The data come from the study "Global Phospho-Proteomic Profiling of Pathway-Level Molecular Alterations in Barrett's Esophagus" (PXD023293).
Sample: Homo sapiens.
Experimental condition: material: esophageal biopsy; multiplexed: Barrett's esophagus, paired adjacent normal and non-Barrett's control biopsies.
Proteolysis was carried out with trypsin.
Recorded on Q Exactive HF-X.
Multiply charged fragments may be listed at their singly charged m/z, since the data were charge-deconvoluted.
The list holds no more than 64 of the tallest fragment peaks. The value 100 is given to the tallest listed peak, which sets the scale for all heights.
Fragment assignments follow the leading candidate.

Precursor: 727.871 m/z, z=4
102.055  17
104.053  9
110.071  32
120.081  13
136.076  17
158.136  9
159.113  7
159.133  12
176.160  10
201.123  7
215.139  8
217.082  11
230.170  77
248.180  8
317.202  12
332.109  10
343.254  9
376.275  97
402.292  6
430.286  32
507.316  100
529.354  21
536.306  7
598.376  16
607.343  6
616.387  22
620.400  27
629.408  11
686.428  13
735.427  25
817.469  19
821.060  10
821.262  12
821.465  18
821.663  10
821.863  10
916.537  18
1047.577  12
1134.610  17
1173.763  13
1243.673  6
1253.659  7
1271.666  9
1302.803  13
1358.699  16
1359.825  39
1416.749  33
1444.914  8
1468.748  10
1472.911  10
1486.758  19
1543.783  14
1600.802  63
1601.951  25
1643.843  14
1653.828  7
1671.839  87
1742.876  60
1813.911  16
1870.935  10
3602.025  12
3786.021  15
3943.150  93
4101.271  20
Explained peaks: y1 376.275; y2 507.316; y3 620.400; y4 735.427; b1 343.254; b4 686.428; b5 817.469; b6 916.537; b7 1047.577; b8 1134.610; b9 1271.666; b10 1358.699; b11 1486.758; b12 1543.783; b13 1600.802; b14 1671.839; b15 1742.876; b16 1813.911; b17 1870.935; b9-H2O 1253.659; b11-H2O 1468.748; b14-H2O 1653.828; a9 1243.673; a14 1643.843; internal-LT 215.139; internal-SE 217.082; internal-SED 332.109; imm. E 102.055; imm. M 104.053; imm. H 110.071; tag ion 230.170
ID: (tmt)-LLTEMVMSHSQGGAAAGSSEDLMK(tmt) 99%
Modifications: a TMT 6/10/11-plex tag on the N-terminus and a TMT 6/10/11-plex tag on K24; Elemental formula: C116[13C]8H208N30[15N]2O41S3; Calculated mass: 2907.4546 Da; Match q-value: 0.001; Species: Homo sapiens; Order not shown by the fragments: L2-E4, S18-E20